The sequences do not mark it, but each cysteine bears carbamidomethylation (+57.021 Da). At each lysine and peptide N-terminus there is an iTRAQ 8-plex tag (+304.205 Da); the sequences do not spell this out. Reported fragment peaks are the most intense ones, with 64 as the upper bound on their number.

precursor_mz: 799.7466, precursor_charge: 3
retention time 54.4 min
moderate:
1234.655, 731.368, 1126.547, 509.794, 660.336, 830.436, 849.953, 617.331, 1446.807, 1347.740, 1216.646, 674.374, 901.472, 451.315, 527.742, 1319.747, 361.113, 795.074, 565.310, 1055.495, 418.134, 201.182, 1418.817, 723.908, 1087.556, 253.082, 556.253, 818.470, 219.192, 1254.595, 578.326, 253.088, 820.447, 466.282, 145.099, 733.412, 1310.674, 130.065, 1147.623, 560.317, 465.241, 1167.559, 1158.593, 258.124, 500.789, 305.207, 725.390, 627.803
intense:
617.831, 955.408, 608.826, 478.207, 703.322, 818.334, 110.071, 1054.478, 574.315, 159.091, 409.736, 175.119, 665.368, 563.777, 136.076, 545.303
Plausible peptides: {"CIFESNAIAWAVAN(+0.98)EQLR": "98%"}
Modified residues: deamidation on N14; Molecular formula: C99[13C]7H165N28[15N]O32S; Calculated mass: 2396.2101 Da; Bond coverage: 13 of 17; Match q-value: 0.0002; From protein: Elongation factor 1-gamma (C7M84_022687, A0A3R7NDA8); Protein's organism: Penaeus vannamei; Order not fixed by the main ion series: E4-N6, E15-L17
Interpreted peaks:
mz,ion
159.091,W immonium
175.119,y1
545.303,y4
731.368,y6
1126.547,b7
660.336,y5
830.436,y7
901.472,y8
1055.495,b6
1087.556,y9
578.326,b2
1310.674,b9
560.317,b2-18
465.241,b1
1158.593,y10
725.390,b3

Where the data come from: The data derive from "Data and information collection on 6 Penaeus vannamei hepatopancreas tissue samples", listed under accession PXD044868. Sample species: Penaeus vannamei. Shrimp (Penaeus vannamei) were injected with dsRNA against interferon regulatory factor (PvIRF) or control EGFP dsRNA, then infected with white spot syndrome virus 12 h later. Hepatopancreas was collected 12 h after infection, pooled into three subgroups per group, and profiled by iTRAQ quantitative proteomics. The sample: material: hepatopancreas; treatment: white spot syndrome virus infection; time: 12 h post infection. Cleaved with trypsin. Measured on Q Exactive HF.